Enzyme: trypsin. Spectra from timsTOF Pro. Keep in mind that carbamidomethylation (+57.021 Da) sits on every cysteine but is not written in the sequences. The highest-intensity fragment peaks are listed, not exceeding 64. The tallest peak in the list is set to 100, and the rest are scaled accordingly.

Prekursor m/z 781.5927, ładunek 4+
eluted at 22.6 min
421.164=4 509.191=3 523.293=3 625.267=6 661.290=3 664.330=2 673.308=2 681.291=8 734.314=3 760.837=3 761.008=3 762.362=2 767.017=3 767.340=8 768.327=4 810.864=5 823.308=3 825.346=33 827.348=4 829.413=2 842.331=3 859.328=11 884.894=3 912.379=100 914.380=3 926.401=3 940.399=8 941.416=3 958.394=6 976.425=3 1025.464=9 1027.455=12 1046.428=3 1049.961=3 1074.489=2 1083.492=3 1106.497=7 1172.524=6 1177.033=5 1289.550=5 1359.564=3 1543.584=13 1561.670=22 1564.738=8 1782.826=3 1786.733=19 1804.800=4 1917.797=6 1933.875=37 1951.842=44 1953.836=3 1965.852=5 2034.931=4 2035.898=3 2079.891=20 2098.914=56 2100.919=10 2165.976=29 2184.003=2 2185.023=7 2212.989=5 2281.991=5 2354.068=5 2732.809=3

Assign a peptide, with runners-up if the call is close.
EHSGDVM(ox)SVSINPHNPSM(ox)FISGSCDSTAK
Match probability: 99%

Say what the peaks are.
421.16,b8-H2O^2
625.27,b6
681.29,y6
767.02,b21^3
768.33,y7
810.86,b15^2
825.35,y8
859.33,b8
912.38,y9
926.40,y17^2
940.40,b9-H2O
958.39,b9
976.43,b18^2
1025.46,y10
1049.96,b19^2
1074.49,y20-H2O^2
1083.49,y20^2
1106.50,b20^2
1172.52,y11
1359.56,b25^2
1804.80,b17
1951.84,b18
1965.85,y18
2098.91,b19
2165.98,y20
2281.99,b21-NH3

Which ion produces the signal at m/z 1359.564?
m/z 1359.564 corresponds to b25^2, i.e. the first 25 residues (EHSGDVMSVSINPHNPSMFISGSCD), charge 2+.

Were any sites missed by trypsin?
Count: 0.